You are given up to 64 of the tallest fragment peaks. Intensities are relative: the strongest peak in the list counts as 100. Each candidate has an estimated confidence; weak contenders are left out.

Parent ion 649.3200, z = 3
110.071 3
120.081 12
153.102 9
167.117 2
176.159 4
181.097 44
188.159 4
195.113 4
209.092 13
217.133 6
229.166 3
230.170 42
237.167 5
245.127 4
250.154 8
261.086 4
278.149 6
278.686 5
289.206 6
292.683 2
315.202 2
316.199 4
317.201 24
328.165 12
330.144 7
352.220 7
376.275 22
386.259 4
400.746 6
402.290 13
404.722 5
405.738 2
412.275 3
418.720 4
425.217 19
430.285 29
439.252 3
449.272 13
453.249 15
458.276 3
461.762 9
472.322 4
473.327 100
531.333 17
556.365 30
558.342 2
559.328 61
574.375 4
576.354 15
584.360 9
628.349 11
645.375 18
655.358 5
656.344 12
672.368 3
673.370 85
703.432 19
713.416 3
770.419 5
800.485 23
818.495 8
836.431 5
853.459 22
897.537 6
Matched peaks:
m/z 120.08: immonium F
m/z 167.12: int PP-CO
m/z 195.11: int PP
m/z 217.13: int PF-CO
m/z 230.17: tag ion
m/z 237.17: y2++
m/z 245.13: int PF
m/z 278.69: y3-H3PO4++
m/z 289.21: a1
m/z 317.20: b1
m/z 352.22: y4-H3PO4++
m/z 376.28: y1
m/z 400.75: y5-H3PO4++
m/z 402.29: a2
m/z 412.28: b2-H2O
m/z 430.29: b2
m/z 449.27: y6-H3PO4++
m/z 473.33: y2
m/z 531.33: a3
m/z 556.37: y3-H3PO4
m/z 559.33: b3
m/z 645.38: a4
m/z 655.36: b4-H2O
m/z 656.34: b4-NH3
m/z 673.37: b4
m/z 703.43: y4-H3PO4
m/z 770.42: b5
m/z 800.49: y5-H3PO4
m/z 853.46: b6-H3PO4
m/z 897.54: y6-H3PO4
Putative peptide: (+229.16)-SLENPT(+79.97)PPFT(+79.97)PK(+229.16), probability 0.99
Formula: C77[13C]8H136N16[15N]2O29P2
Theoretical neutral mass: 1944.9405 Da
Intensity explained: 70%
Bond coverage: 7 of 11
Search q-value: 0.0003
Protein match: Rho guanine nucleotide exchange factor 11 (ARHGEF11, O15085)
Residues: 663-674
Organism: Homo sapiens
Observed mass: 1944.938 Da

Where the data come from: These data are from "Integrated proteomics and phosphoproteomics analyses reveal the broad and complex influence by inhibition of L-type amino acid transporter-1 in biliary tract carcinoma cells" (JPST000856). The sample derives from Homo sapiens. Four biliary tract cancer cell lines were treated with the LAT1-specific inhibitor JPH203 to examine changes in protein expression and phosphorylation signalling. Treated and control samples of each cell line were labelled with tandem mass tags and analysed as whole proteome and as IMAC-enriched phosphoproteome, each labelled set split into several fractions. Conditions of this sample: strain: KKU-100; material: biliary tract cancer cells; extract: IMAC phosphopeptide enrichment. The enzyme used for digestion was trypsin. Measurements were performed with Q Exactive as the instrument.